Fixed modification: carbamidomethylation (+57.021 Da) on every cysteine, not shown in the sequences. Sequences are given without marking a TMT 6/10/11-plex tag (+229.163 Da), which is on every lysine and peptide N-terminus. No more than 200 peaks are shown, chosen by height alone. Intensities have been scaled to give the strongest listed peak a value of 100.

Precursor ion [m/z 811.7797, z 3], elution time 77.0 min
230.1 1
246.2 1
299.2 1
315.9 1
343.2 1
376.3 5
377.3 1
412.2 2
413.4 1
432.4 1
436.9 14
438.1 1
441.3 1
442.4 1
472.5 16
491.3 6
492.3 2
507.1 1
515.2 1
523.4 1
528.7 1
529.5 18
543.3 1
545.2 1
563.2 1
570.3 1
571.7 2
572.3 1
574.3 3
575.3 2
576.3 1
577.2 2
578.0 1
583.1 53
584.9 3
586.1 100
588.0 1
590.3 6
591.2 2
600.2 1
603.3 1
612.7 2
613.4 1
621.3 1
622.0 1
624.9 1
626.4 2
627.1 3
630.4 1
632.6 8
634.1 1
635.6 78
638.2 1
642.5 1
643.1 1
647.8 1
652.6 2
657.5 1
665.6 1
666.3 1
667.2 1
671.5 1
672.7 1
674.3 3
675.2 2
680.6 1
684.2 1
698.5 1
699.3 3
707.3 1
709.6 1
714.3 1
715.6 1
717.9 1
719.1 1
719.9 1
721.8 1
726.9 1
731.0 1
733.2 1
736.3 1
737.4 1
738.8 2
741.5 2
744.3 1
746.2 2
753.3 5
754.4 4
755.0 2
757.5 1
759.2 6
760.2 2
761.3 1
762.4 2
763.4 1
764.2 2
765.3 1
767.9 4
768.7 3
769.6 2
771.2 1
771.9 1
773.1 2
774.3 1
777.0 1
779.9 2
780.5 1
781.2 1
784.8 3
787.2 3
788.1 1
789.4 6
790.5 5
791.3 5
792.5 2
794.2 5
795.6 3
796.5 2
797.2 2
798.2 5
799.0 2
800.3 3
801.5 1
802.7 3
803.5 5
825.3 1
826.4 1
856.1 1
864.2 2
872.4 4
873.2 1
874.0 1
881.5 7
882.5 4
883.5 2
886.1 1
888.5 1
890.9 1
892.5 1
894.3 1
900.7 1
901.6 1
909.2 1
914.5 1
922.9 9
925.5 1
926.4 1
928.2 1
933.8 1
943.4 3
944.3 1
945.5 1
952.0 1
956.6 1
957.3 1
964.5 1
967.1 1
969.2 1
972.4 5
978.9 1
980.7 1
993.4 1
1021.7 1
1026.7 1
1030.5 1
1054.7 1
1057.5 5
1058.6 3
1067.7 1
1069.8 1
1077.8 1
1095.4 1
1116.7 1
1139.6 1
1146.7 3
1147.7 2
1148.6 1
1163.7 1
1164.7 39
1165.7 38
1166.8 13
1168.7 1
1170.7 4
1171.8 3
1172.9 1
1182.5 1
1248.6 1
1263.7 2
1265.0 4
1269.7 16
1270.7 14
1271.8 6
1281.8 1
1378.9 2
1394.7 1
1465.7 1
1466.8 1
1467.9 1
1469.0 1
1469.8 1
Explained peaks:
y1: 376.3
y1 M+1: 377.3
b6^2+: 436.9
b7^2+: 472.5
y2: 491.3
y2 M+1: 492.3
b8^2+: 529.5
y8^2+: 583.1
b9^2+: 586.1
y3: 590.3
y3 M+1: 591.2
y9^2+: 632.6
b10^2+: 635.6
y4: 753.3
b5: 759.2
b5 M+1: 760.2
b13-H2O^2+: 767.9
b6: 872.4
b6 M+1: 873.2
y5: 881.5
y5 M+1: 882.5
b15^2+: 922.9
b7: 943.4
b7 M+1: 944.3
b8: 1057.5
b8 M+1: 1058.6
y8-H2O: 1146.7
y8-H2O M+1: 1147.7
y8: 1164.7
b9: 1170.7
b9 M+1: 1171.8
y9: 1263.7
b10: 1269.7
b10 M+1: 1270.7
Interpretation: SPTDEIANLVPSVQYVDK
Posterior probability: 99%
Formula: C103[13C]8H179N23[15N]2O35
Precursor mass error: -1.3 ppm
Explained intensity: 60%
Cleavages seen: 11 of 17
Protein match: Adenylate cyclase type 9 (ADCY9, O60503)
Residues: 1273-1290
Precursor neutral mass: 2432.317 Da
Stretches of unproven order: S1-E5, P11-V13

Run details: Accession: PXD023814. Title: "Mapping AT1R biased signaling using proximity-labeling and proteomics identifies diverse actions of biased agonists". The sample is from Homo sapiens. Conditions of this sample: material: cells (streptavidin-enriched proximity-labeled proteins); genotype: doxycycline-inducible AT1R-APEX overexpression; extract: biotin-streptavidin enrichment; method: TMT multiplexed labeling, Orbitrap. Protease for the digest: trypsin. Which fragmentation method? CID. The fragment scans are low resolution (about ±0.5 m/z).